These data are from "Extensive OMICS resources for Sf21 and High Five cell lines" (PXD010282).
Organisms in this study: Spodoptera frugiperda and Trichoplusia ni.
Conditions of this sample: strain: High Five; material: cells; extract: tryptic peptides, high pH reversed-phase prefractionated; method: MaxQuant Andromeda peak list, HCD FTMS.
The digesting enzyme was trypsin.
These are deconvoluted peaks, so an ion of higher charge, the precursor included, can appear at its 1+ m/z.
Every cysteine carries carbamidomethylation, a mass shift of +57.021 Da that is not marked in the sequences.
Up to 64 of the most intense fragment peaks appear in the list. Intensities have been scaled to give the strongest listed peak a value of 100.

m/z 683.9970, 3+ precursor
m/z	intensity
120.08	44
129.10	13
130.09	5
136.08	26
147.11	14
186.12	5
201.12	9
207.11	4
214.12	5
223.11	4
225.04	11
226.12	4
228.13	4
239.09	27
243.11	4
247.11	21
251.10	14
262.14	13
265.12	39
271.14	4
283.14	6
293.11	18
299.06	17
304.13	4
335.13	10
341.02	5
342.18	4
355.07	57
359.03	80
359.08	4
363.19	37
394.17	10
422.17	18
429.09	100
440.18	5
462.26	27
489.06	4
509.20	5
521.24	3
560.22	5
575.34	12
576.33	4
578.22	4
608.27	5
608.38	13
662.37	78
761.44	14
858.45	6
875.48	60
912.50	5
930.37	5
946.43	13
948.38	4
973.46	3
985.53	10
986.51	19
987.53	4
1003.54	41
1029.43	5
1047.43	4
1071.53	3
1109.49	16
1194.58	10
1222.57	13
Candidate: EYFSSYGNVQNVSIVTDK [99%]
Chemical formula: C91H136N22O32
Interpreted peaks: 147.11 = y1+; 262.14 = y2+; 363.19 = y3+; 462.26 = y4+; 575.34 = y5+; 662.37 = y6+; 761.44 = y7+; 875.48 = y8+; 1003.54 = y9+; 293.11 = b2+; 440.18 = b3+; 948.38 = b8+; 129.10 = y1-H2O+; 130.09 = y1-NH3+; 858.45 = y8-NH3+; 985.53 = y9-H2O+; 986.51 = y9-NH3+; 422.17 = b3-H2O+; 509.20 = b4-H2O+; 930.37 = b8-H2O+; 1029.43 = b9-H2O+; 265.12 = a2+; 186.12 = internal NV-CO; 201.12 = internal SI; 214.12 = internal NV; 223.11 = internal SY-CO; 228.13 = internal VQ; 243.11 = internal QN; 251.10 = internal SY; 271.14 = internal GNV; 335.13 = internal YGN; 342.18 = internal NVQ; 120.08 = imm F; 136.08 = imm Y